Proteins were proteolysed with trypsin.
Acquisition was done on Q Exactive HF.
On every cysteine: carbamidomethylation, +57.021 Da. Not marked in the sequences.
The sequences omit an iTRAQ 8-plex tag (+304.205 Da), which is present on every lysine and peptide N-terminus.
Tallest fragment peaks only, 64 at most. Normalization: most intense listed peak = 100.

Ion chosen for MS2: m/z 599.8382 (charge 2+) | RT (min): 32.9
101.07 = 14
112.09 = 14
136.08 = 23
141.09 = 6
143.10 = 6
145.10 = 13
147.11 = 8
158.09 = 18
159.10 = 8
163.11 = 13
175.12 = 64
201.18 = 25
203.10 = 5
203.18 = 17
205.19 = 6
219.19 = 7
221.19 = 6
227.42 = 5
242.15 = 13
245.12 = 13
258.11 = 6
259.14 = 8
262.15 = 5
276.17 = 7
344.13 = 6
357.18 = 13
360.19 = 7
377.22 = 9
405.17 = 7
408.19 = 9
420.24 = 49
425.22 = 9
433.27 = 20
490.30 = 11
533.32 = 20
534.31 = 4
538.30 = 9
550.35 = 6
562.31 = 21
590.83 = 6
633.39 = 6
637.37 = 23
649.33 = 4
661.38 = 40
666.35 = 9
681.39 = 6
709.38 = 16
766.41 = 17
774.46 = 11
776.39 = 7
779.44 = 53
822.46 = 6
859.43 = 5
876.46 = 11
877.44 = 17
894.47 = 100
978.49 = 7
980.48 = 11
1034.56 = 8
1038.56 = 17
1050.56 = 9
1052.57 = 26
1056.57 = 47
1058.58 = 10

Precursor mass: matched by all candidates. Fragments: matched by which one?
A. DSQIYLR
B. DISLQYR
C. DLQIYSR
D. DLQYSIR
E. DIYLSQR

Answer: C

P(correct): 99%
Fragment matches: 175.12 [y_1+], 779.44 [y_6+], 420.24 [b_1+], 661.38 [b_3+], 136.08 [Y immonium], 533.32 [b_2+], 158.09 [y_1-NH3+], 101.07 [Q immonium], 112.09 [R-NH3 immonium], 245.12 [y_2-NH3+], 774.46 [b_4+], 408.19 [y_3-NH3+], 666.35 [y_5+], 538.30 [y_4+], 425.22 [y_3+], 590.83 [prec-H2O++], 633.39 [a_3+], 262.15 [y_2+], 649.33 [y_5-NH3+]